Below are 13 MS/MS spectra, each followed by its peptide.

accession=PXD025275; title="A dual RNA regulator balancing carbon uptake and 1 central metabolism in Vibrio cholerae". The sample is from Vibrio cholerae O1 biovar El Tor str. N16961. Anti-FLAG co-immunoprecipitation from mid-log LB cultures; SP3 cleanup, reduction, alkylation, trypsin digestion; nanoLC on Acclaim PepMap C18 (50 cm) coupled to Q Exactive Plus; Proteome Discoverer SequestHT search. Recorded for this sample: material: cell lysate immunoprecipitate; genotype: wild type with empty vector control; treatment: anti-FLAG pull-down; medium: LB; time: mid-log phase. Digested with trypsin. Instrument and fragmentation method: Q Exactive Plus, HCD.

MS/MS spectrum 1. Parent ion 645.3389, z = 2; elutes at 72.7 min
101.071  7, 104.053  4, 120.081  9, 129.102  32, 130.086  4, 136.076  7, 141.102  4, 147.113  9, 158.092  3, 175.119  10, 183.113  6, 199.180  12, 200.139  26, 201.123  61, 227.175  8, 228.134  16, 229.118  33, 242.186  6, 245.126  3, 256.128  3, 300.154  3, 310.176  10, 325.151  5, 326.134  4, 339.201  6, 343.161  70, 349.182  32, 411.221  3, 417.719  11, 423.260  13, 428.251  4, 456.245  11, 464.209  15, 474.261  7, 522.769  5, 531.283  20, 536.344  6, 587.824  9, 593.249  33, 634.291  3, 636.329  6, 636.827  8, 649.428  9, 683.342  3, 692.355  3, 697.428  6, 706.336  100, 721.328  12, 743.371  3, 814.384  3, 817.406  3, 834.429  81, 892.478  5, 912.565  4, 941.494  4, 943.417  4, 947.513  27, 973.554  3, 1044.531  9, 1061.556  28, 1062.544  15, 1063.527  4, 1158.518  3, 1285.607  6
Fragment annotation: {"y6": 706.336, "y7": 834.429, "b3": 343.161, "a2": 201.123, "y5": 593.249, "b2": 229.118, "y3": 349.182, "y9": 1061.556, "y8": 947.513, "internal IN-CO": 200.139, "y9(2+)": 531.283, "internal IN": 228.134, "y4": 464.209, "b4": 456.245, "y7(2+)": 417.719, "y1": 175.119, "y10(2+)": 587.824, "y9-NH3": 1044.531, "p-NH3(2+)": 636.827, "y8(2+)": 474.261, "p-H2O(2+)": 636.329, "b6": 697.428, "internal LK": 242.186, "b3-H2O": 325.151, "y9-NH3(2+)": 522.769, "a4": 428.251, "b8": 941.494, "b3-NH3": 326.134, "y7-NH3": 817.406, "y2-NH3": 245.126, "y1-NH3": 158.092}
Proposed peptides: {"DINLKLEDSSR": 0.99}
From protein: Lipopolysaccharide/O-antigen transport protein (VC_0247, Q9KVA2)

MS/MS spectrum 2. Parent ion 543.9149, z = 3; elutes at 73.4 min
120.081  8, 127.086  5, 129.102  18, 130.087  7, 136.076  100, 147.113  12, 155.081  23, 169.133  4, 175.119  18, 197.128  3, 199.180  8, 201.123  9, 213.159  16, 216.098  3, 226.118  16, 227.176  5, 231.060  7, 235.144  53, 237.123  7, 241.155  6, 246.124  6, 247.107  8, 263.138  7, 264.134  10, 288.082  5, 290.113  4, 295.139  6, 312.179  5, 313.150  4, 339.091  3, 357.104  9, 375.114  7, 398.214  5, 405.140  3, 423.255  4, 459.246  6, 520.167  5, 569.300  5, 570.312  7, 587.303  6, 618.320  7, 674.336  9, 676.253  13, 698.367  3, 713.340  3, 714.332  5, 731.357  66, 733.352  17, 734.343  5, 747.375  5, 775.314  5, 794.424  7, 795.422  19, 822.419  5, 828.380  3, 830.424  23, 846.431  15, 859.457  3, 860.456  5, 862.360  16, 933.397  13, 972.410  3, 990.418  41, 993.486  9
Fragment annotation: {"immonium Y": 136.076, "y6": 731.357, "a2": 235.144, "y7": 830.424, "y1": 175.119, "y8": 993.486, "y5": 674.336, "immonium F": 120.081, "b2": 263.138, "internal DDGS": 375.114, "internal DD": 231.060, "y4": 587.303, "y3": 459.246, "y2": 312.179, "internal DDG": 288.082, "y6-NH3": 714.332, "y6-H2O": 713.340, "internal SQ": 216.098}
Proposed peptides: {"YVDDGSYVGSQFHR": 0.99}
From protein: Peptidyl-prolyl cis-trans isomerase (VC_2299, Q9KPR7)

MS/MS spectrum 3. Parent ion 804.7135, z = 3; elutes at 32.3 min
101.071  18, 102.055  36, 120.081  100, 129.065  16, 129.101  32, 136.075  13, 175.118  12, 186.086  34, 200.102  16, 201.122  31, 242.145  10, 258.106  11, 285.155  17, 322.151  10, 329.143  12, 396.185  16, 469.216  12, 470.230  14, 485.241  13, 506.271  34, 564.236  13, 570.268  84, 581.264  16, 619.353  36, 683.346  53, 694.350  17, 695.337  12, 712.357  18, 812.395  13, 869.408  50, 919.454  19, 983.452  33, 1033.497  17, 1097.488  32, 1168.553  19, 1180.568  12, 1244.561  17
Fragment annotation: {"immonium F": 120.081, "y4": 570.268, "y5": 683.346, "y7": 869.408, "a1": 102.055, "y5-CH4SO": 619.353, "internal GQ": 186.086, "y4-CH4SO": 506.271, "y8": 983.452, "y9": 1097.488, "a2": 201.122, "b11": 1168.553, "y8-CH4SO": 919.454, "b7": 712.357, "immonium Q": 101.071, "b7-H2O": 694.350, "internal VGQ": 285.155, "y10": 1244.561, "y9-CH4SO": 1033.497, "internal AQ": 200.102, "b4-H2O": 396.185, "b6-H2O": 581.264, "y6": 812.395, "b7-NH3": 695.337, "y10-CH4SO": 1180.568, "y3": 469.216, "internal QEA": 329.143, "y1": 175.118, "internal QE": 258.106, "y2": 322.151}
Proposed peptides: {"EVGQGQIQEAQFNNGEITFM(+15.99)R": 0.99}
From protein: ATP-dependent zinc metalloprotease FtsH (ftsH, Q9KU86)

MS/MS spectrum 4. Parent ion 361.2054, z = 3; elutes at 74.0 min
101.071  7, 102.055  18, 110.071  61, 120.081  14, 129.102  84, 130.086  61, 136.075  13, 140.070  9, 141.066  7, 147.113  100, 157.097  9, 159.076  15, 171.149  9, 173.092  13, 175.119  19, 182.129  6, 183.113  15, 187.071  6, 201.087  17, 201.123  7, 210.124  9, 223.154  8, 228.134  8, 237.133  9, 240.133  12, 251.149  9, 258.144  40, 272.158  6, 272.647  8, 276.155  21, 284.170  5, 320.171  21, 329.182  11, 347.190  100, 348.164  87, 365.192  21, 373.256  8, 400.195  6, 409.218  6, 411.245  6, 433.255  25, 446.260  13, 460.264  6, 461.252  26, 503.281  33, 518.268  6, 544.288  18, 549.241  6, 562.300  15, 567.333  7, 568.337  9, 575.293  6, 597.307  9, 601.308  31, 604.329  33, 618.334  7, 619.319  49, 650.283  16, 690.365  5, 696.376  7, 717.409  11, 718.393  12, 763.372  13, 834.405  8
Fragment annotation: {"y3": 347.190, "y1": 147.113, "b3-NH3": 348.164, "y1-H2O": 129.102, "y1-NH3": 130.086, "immonium H": 110.071, "b6-NH3": 619.319, "y2-H2O": 258.144, "y6": 604.329, "y5": 503.281, "b4-NH3": 461.252, "y2": 276.155, "b3": 365.192, "immonium E": 102.055, "internal AE": 201.087, "b5-NH3": 562.300, "internal TG": 159.076, "internal AE-CO": 173.092, "y4": 446.260, "b7-NH3": 718.393, "y7": 717.409, "y3-H2O": 329.182, "internal VH": 237.133, "internal GV": 157.097, "internal HI": 251.149, "b2-H2O": 210.124, "b2": 228.134, "internal HI-CO": 223.154, "b6-H2O": 618.334, "internal TG-H2O": 141.066, "a1": 101.071, "internal HITG": 409.218, "b4-H2O": 460.264, "internal ITG": 272.158}
Proposed peptides: {"QVHITGVAEK": 0.99}
From protein: Pyridoxine/pyridoxamine 5'-phosphate oxidase (pdxH, Q9KKM4)

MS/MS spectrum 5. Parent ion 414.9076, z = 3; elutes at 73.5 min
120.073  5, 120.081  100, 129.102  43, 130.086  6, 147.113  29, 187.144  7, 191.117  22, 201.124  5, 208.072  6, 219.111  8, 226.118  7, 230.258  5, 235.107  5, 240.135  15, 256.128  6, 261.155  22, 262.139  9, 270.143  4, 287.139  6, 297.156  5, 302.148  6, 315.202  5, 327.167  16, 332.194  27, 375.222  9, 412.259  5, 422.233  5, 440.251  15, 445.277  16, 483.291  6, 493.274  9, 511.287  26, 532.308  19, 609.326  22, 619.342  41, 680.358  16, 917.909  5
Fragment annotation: {"y1-H2O": 129.102, "y6": 619.342, "y1": 147.113, "y3": 332.194, "b6": 511.287, "y2": 261.155, "y5": 532.308, "y4": 445.277, "b4": 327.167, "b5": 440.251, "internal PAA": 240.135, "b6-H2O": 493.274, "y1-NH3": 130.086, "a6": 483.291, "b3": 256.128, "internal IS": 201.124}
Proposed peptides: {"SPAALAISSLANK": 0.99}
From protein: MinD-related protein (VC_2067, Q9KQD3)

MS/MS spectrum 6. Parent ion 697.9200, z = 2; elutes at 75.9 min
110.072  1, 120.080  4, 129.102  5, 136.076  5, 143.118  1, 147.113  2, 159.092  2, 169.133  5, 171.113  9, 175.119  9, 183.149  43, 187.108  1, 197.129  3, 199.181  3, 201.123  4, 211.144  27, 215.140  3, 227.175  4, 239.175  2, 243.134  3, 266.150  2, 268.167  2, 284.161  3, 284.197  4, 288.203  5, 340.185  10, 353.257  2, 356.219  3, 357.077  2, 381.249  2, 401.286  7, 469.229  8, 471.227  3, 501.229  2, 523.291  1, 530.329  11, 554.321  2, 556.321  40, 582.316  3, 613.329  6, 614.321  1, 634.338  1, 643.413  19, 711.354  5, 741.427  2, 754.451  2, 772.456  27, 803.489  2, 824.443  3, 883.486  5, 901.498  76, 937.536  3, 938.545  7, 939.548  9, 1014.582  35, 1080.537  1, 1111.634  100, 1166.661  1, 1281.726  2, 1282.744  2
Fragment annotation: {"y9": 1111.634, "y7": 901.498, "internal IP-CO": 183.149, "y9(2+)": 556.321, "y8": 1014.582, "internal IP": 211.144, "y6": 772.456, "y5": 643.413, "y4": 530.329, "internal PLE": 340.185, "y1": 175.119, "b2": 171.113, "internal PLEE": 469.229, "y3": 401.286, "internal PLEELE": 711.354, "y2": 288.203, "y7-H2O": 883.486, "b3": 284.197, "internal II": 227.175, "internal II-CO": 199.181, "internal LE": 243.134, "internal LEI": 356.219, "internal LE-CO": 215.140, "internal PLEEL": 582.316, "a4": 353.257, "b4": 381.249, "y6-H2O": 754.451, "internal GIP": 268.167, "a2": 143.118}
Proposed peptides: {"LGIPLEELEIIR": 0.99}
From protein: Protease, insulinase family/protease, insulinase family (VC_0554, Q9KUG7)

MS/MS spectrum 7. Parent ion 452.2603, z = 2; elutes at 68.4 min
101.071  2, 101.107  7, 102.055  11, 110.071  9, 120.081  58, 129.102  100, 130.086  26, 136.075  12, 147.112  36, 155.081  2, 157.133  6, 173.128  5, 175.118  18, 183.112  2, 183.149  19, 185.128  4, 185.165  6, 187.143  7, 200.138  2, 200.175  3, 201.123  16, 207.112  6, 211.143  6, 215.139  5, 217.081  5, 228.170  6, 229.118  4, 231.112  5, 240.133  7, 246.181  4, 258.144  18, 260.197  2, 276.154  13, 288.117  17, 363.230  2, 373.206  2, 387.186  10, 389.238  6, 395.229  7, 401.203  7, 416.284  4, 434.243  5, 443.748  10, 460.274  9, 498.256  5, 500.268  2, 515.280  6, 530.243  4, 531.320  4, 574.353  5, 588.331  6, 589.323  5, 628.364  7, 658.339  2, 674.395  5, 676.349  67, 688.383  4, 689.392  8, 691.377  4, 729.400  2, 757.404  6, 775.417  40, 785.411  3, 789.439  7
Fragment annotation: {"y1-H2O": 129.102, "y6": 676.349, "y7": 775.417, "y1": 147.112, "y1-NH3": 130.086, "b5(2+)": 258.144, "internal SEA": 288.117, "y2": 276.154, "immonium E": 102.055, "p-NH3(2+)": 443.748, "internal VSEA": 387.186, "y4": 460.274, "internal SEAI": 401.203, "a1": 101.107, "b6": 628.364, "y3": 389.238, "b2-NH3": 211.143, "b5": 515.280, "b2": 228.170, "b7": 757.404, "y5": 589.323, "b5-NH3": 498.256, "a2": 200.175, "y6-H2O": 658.339}
Proposed peptides: {"KVSEAIEK": 0.99}
From protein: Chaperone protein ClpB (clpB, Q9KU18)

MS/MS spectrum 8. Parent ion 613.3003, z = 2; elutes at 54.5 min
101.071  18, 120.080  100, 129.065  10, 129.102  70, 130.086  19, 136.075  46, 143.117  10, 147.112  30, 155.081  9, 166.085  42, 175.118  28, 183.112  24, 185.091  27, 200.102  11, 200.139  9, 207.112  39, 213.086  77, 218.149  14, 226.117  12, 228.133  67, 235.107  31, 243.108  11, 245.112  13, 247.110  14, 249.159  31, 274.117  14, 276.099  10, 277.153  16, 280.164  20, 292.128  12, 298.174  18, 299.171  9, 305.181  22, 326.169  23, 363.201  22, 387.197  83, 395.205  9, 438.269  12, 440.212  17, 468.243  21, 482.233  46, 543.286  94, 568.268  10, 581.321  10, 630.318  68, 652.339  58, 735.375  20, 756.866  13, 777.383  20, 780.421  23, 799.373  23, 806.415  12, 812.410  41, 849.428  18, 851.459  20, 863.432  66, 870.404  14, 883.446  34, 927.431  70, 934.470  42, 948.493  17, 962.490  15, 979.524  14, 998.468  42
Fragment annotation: {"y9": 927.431, "b3": 228.133, "y9-CH4SO": 863.432, "y6": 652.339, "immonium Y": 136.075, "y4": 482.233, "y10": 998.468, "y10-CH4SO": 934.470, "y1": 175.118, "y7": 799.373, "y7-CH4SO": 735.375, "a2": 101.071, "y8": 870.404, "y8-CH4SO": 806.415, "internal AGA": 200.102, "b2": 129.065, "internal GAM(+15.99)": 276.099, "a3": 200.139, "y3": 395.205, "b4": 299.171}
Proposed peptides: {"GAVAGAM(+15.99)GISYGR": 0.99}
From protein: MSHA pilin protein MshA (VC_0409, H9L4Q5)

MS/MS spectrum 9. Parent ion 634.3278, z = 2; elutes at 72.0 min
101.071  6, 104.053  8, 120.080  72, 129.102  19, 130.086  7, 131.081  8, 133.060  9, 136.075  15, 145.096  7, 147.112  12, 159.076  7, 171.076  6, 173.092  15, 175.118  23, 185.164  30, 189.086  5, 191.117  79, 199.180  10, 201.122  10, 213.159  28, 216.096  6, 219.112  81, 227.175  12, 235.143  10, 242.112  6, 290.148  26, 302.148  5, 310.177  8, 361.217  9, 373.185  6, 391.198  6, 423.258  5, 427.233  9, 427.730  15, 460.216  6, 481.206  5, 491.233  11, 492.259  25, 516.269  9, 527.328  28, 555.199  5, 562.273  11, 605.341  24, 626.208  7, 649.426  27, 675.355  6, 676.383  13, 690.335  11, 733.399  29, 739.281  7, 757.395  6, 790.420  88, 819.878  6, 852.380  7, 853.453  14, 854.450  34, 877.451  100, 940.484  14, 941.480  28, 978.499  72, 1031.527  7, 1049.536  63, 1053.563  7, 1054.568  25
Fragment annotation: {"y9": 877.451, "y8": 790.420, "b2": 219.112, "a2": 191.117, "immonium F": 120.080, "y10": 978.499, "y11": 1049.536, "y7": 733.399, "b3": 290.148, "y4": 492.259, "y5": 605.341, "y1": 175.118, "internal AT": 173.092, "y6": 676.383, "y3": 361.217, "y11-H2O(2+)": 516.269, "immonium M": 104.053, "y11-H2O": 1031.527, "internal AT-CO": 145.096, "internal TS-H2O": 171.076, "b4": 391.198, "b5-H2O": 460.216, "b4-H2O": 373.185, "internal TS": 189.086}
Proposed peptides: {"AFATSGGAIMSVR": 0.99}
From protein: Uncharacterized protein (VC_2499, Q9KP76)

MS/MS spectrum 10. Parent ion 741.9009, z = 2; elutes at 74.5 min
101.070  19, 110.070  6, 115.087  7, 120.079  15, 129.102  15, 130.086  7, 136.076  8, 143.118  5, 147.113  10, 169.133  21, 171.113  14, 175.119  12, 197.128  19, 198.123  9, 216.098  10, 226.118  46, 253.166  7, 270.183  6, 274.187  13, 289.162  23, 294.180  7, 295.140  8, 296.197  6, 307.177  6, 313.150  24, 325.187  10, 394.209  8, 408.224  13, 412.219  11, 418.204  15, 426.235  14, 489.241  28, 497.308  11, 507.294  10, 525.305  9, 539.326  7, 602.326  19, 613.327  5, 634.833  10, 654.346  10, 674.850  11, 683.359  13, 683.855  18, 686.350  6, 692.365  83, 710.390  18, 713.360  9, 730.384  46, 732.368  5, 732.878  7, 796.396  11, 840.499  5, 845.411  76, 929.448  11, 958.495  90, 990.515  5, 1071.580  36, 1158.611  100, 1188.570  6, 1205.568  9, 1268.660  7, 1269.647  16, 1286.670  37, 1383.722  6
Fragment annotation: {"y11": 1158.611, "y9": 958.495, "y13(2+)": 692.365, "y8": 845.411, "internal PQ": 226.118, "y7": 730.384, "y12": 1286.670, "y10": 1071.580, "y5": 489.241, "internal PQS": 313.150, "y3": 289.162, "a2": 169.133, "y6": 602.326, "b2": 197.128, "immonium Q": 101.070, "y13-NH3(2+)": 683.855, "y12-NH3": 1269.647, "y4": 418.204, "internal PQSL": 426.235, "y13-H2O(2+)": 683.359, "y1": 175.119, "a5": 497.308, "b4": 412.219, "y12-H2O(2+)": 634.833, "b5-H2O": 507.294, "b3": 325.187, "internal QS": 216.098, "internal PQSLLD": 654.346, "internal PQ-CO": 198.123, "b5": 525.305, "y7-NH3": 713.360, "internal PQS-H2O": 295.140, "b4-H2O": 394.209, "y12-H2O": 1268.660, "y13": 1383.722, "b3-H2O": 307.177}
Proposed peptides: {"VPQSLLDQLAEGGR": 0.99}
From protein: Protein-L-isoaspartate O-methyltransferase (pcm, Q9KUI8)

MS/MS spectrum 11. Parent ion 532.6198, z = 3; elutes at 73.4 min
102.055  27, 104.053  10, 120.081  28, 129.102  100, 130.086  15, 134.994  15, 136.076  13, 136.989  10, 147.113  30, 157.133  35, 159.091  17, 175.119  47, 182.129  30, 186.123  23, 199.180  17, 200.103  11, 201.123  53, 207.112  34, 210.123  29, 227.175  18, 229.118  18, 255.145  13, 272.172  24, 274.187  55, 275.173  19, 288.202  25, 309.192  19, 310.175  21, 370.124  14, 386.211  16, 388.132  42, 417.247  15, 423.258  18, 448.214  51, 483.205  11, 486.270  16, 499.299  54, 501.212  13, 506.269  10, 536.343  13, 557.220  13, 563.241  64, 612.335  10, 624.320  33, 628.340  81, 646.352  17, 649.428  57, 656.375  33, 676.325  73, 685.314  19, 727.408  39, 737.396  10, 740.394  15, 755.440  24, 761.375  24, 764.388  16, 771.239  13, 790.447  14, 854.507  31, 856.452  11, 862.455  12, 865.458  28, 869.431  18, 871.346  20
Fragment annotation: {"y5": 628.340, "y4": 499.299, "y1": 175.119, "y6": 727.408, "a2": 157.133, "immonium E": 102.055, "y2": 272.172, "b8": 869.431, "y3": 386.211, "b7": 740.394, "y2-NH3": 255.145, "internal PSDQE": 557.220, "y7": 856.452, "b6": 612.335}
Proposed peptides: {"ALKPSDQEVELNPR": 0.99}
From protein: Ribosomal RNA small subunit methyltransferase H (rsmH, Q9KPF9)

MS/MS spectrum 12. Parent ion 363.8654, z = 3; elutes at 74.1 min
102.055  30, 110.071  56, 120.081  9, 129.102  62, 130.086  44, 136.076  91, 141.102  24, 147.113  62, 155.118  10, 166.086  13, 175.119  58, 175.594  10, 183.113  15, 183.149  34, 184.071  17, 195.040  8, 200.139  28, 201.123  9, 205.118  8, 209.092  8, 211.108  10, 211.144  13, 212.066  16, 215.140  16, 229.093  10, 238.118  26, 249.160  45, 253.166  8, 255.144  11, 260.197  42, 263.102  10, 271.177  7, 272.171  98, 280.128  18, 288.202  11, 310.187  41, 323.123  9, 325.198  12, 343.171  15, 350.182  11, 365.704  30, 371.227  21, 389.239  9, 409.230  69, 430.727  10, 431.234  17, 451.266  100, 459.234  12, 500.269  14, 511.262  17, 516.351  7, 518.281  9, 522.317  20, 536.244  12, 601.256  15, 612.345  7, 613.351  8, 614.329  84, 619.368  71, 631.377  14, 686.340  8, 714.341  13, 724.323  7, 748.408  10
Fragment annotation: {"y2": 272.171, "y5": 619.368, "y3": 409.230, "y1": 175.119, "immonium H": 110.071, "y5(2+)": 310.187, "immonium E": 102.055, "y6-H2O(2+)": 365.704, "y4": 522.317, "b2-NH3": 212.066, "y2-NH3": 255.144, "y6": 748.408, "b2": 229.093, "y3(2+)": 205.118}
Proposed peptides: {"NNIEPIHPR": 0.99}
From protein: Lipoprotein, putative (VC_2298, Q9KPR8)

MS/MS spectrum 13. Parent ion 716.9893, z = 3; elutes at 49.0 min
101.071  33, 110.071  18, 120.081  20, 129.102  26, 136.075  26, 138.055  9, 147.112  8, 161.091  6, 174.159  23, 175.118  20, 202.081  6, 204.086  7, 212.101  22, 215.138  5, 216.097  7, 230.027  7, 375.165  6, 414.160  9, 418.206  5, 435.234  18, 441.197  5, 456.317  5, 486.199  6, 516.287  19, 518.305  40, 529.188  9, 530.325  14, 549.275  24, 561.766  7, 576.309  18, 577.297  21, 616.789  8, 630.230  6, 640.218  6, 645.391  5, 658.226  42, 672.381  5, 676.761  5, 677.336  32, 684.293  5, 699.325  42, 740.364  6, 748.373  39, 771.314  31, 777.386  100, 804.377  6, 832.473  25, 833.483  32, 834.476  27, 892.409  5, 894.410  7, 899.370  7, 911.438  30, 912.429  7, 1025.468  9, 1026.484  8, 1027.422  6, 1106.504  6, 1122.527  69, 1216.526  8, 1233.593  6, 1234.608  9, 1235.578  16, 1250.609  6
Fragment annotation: {"y9": 1122.527, "b6": 658.226, "y6": 748.373, "immonium Q": 101.071, "y5": 677.336, "b7": 771.314, "y7": 911.438, "immonium Y": 136.075, "y4": 549.275, "y1": 175.118, "y3": 435.234, "b4": 414.160, "y8": 1025.468, "b5": 529.188, "y9(2+)": 561.766, "y7-NH3": 894.410, "b8": 899.370, "b9": 1027.422, "a6": 630.230, "b6-H2O": 640.218, "internal PNY": 375.165, "y3-NH3": 418.206}
Proposed peptides: {"DPNSDELQQPNYAQNPYR": 0.99}
From protein: Ubiquinol-cytochrome c reductase iron-sulfur subunit (VC_0573, Q9KUE8)